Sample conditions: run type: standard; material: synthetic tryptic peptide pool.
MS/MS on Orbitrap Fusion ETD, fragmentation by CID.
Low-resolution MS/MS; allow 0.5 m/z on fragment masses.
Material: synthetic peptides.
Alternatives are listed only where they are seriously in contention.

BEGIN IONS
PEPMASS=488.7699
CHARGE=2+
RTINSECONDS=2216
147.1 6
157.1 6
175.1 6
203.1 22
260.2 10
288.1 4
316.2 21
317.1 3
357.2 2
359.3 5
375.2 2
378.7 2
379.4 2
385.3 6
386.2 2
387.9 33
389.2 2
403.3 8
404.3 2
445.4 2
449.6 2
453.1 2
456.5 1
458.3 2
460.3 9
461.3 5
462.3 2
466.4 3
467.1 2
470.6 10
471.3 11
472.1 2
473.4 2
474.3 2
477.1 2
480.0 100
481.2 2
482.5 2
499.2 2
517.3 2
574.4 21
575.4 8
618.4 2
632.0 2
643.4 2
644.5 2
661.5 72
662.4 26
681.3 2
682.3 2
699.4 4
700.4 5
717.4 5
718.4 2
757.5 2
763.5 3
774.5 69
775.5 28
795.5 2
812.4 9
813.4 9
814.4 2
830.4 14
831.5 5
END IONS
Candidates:
1) SDLSNTVIK | confident, 99%
Mods: none
Matched intensity: 83%
Bond coverage: 8 of 8
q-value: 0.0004
Measured neutral mass: 975.525 Da
Peak annotations:
147.1 y1
175.1 a2
203.1 b2
260.2 y2
288.1 a3
316.2 b3
359.3 y3
385.3 b4-H2O
386.2 b4-H2O iso1
387.9 y7 2+
403.3 b4
404.3 b4 iso1
445.4 y8 2+
460.3 y4
480.0 p-H2O 2+
517.3 b5
574.4 y5
575.4 y5 iso1
661.5 y6
662.4 y6 iso1
699.4 b7-H2O
700.4 b7-NH3
717.4 b7
718.4 b7 iso1
774.5 y7
775.5 y7 iso1
812.4 b8-H2O
830.4 b8
831.5 b8 iso1